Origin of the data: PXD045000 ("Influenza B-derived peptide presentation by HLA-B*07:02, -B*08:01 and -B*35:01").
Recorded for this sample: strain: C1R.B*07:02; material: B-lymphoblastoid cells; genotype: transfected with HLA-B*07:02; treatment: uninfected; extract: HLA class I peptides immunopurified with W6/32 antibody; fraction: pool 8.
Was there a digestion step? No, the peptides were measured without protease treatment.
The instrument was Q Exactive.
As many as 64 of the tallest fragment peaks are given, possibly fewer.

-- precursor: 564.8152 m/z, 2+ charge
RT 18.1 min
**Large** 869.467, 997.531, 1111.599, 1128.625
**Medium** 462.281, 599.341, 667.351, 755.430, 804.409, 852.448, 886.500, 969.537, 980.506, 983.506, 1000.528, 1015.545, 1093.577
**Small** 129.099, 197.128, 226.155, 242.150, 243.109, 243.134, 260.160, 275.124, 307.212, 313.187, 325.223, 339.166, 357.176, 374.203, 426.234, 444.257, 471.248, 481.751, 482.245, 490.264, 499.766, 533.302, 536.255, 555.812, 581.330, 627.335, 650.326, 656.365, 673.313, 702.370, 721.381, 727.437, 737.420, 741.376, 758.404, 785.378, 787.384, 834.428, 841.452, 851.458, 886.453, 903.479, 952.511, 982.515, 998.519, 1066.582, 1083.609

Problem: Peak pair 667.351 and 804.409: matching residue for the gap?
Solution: The gap equals 137.058 and corresponds to histidine (H), which has a residue mass of 137.059.

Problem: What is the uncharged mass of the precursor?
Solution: 1127.616 Da, where the mass equals 2 times (m/z − 1.00728).

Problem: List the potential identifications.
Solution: KPVHHGVNQL 99%

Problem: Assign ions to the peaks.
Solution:
  197.128 internal PV
  226.155 b2
  242.150 y2-H2O
  243.109 internal NQ
  243.134 y2-NH3
  260.160 y2
  275.124 internal HH
  307.212 b3-H2O
  325.223 b3
  357.176 y3-NH3
  374.203 y3
  426.234 b8-H2O(2+)
  462.281 b4
  471.248 internal PVHH
  490.264 b9-H2O(2+)
  555.812 parent-H2O(2+)
  581.330 b5-H2O
  599.341 b5
  627.335 internal PVHHGV
  650.326 y6-NH3
  656.365 b6
  667.351 y6
  727.437 a7
  737.420 b7-H2O
  755.430 b7
  787.384 y7-NH3
  804.409 y7
  851.458 b8-H2O
  852.448 b8-NH3
  869.467 b8
  886.453 y8-NH3
  903.479 y8
  969.537 a9
  980.506 b9-NH3
  983.506 y9-NH3
  997.531 b9
  1000.528 y9
  1128.625 parent

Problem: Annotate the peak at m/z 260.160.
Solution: At m/z 260.160 the ion is y2, which denotes the last 2 residues (QL), charge 1+.

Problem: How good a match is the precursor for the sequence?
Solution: Error -3.7 ppm vs. calculated m/z 564.8173.